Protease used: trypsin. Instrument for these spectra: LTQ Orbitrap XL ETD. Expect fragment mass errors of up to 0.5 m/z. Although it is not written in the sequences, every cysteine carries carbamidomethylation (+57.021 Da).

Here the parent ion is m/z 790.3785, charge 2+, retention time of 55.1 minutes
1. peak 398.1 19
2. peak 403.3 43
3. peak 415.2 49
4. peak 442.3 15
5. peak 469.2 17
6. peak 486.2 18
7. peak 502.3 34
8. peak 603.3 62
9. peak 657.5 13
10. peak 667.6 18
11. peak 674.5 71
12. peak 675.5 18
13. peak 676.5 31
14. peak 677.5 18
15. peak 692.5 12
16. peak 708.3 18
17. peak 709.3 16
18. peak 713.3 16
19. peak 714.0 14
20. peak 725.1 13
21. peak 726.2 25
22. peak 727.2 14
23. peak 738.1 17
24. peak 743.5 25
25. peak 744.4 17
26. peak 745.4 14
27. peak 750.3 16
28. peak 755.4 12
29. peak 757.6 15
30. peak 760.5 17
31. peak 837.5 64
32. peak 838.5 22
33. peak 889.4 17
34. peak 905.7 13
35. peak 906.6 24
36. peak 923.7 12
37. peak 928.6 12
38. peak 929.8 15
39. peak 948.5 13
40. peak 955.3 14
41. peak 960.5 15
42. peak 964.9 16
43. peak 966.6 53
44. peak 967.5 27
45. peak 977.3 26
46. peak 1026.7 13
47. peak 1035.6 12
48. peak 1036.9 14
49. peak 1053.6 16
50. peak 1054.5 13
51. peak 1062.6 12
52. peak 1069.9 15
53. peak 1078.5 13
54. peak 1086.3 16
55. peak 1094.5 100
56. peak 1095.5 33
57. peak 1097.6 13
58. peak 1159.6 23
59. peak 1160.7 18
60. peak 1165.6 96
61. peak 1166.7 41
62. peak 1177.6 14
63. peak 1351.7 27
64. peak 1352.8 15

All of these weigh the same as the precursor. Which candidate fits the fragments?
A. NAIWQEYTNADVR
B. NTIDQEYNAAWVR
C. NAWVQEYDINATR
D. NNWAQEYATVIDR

Pick D, NNWAQEYATVIDR. In terms of matched b and y ions, the counts are 5 for A, 0 for B, 0 for C and 17 for D.

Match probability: 99%
Peak annotations: 403.3: y3 | 502.3: y4 | 603.3: y5 | 674.5: y6 | 837.5: y7 | 966.6: y8 | 1094.5: y9 | 1165.6: y10 | 1351.7: y11 | 676.5: y11++ | 415.2: b3 | 486.2: b4 | 743.5: b6 | 977.3: b8 | 1078.5: b9 | 1177.6: b10 | 948.5: y8-H2O | 398.1: b3-NH3 | 469.2: b4-NH3 | 726.2: b6-NH3 | 889.4: b7-NH3 | 960.5: b8-NH3 | 1159.6: b10-H2O | 675.5: y6 iso1 | 727.2: b6-NH3 iso1 | 838.5: y7 iso1 | 967.5: y8 iso1 | 1095.5: y9 iso1 | 1160.7: b10-H2O iso1 | 1166.7: y10 iso1 | 1352.8: y11 iso1